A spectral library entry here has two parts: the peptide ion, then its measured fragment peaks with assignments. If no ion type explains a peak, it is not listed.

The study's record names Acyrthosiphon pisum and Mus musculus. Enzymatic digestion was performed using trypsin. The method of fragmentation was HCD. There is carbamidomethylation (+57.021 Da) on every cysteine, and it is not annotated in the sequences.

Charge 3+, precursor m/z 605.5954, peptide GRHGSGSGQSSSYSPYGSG
110.071 30 immonium H
136.076 100 immonium Y
145.061 61 y2-H2O
163.071 61 y2
185.092 12 int(SP)
202.082 31 y3-H2O
214.130 13 b2
220.093 18 y3
233.128 55 int(PY-CO)
261.123 26 int(PY)
318.145 20 int(PYG)
412.691 31 b9²⁺
447.202 13 b10-H2O²⁺
456.208 28 b10²⁺
462.198 19 y5-H2O
480.209 15 y5
490.718 20 b11-H2O²⁺
534.234 52 b12-H2O²⁺
543.240 25 b12²⁺
615.766 22 b13-H2O²⁺
624.771 20 b13²⁺
659.282 68 b14-H2O²⁺
668.286 53 b14²⁺
696.317 27 b8
716.813 13 b15²⁺
824.375 28 b9
1067.460 19 b12-H2O
1085.470 16 b12
1317.555 17 b14-H2O
Confidence in the match: 99%